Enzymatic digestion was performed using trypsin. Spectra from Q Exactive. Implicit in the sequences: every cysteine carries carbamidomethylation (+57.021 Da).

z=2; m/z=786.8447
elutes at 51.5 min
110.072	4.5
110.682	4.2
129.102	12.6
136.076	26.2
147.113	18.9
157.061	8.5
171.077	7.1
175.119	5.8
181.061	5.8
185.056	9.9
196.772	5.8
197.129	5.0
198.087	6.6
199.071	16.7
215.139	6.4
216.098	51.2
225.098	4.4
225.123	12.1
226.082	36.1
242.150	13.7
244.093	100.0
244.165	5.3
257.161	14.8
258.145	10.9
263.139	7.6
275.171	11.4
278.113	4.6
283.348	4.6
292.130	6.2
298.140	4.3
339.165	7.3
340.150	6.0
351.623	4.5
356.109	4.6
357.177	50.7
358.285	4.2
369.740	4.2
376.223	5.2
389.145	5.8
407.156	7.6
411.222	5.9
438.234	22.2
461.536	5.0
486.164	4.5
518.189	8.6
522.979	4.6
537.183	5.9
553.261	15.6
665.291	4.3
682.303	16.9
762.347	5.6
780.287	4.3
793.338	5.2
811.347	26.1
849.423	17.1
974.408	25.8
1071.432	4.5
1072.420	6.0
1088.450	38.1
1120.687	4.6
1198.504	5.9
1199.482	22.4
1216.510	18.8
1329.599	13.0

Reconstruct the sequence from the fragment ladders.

The precursor has m/z 786.8447 and charge 2+, which gives a neutral mass of 1571.675 Da.

Here is the y series, read from the C-terminus and starting from water plus a proton (19.018):
y1 147.113: +128.095 = K
y2 275.171: +128.058 = Q
y3 438.234: +163.063 = Y
y4 553.261: +115.027 = D
y5 682.303: +129.042 = E
y6 811.347: +129.044 = E
y7 974.408: +163.061 = Y
y8 1088.450: +114.042 = N
y9 1216.510: +128.060 = Q
y10 1329.599: +113.089 = L/I
What is left from the last y ion to MH+: 243.08 = possibly D + Q, or E + N, or G + W

Stepping through the b ions from the N-terminus, beginning from a proton (1.007):
b2 244.093: +243.086 = possibly D + Q, or E + N, or G + W
b3 357.177: +113.084 = L/I
b? 762.347: +405.170 = a stretch that the mass alone does not identify

Together the steps give [243.086 Da]LQNYEEDYQK, with each open stretch written as its mass. Mass does not tell L from I, so L stands for either.

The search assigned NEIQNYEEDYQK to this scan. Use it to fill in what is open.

243.086: NE, 243.086 by calculation
Its calculated mass is 1571.674 Da, and the precursor gives 1571.675.

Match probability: 99%
Marked peaks: 129.102 = y1-H2O; 136.076 = imm Y; 147.113 = y1; 216.098 = a2; 226.082 = b2-H2O; 242.150 = internal IQ; 244.093 = b2; 257.161 = y2-H2O; 258.145 = y2-NH3; 275.171 = y2; 278.113 = internal NY; 292.130 = internal YQ; 339.165 = b3-H2O; 340.150 = b3-NH3; 357.177 = b3; 389.145 = internal NYE-H2O; 407.156 = internal NYE; 438.234 = y3; 537.183 = internal YEED; 553.261 = y4; 682.303 = y5; 762.347 = b6; 793.338 = y6-H2O; 811.347 = y6; 974.408 = y7; 1071.432 = y8-NH3; 1088.450 = y8; 1198.504 = y9-H2O; 1199.482 = y9-NH3; 1216.510 = y9; 1329.599 = y10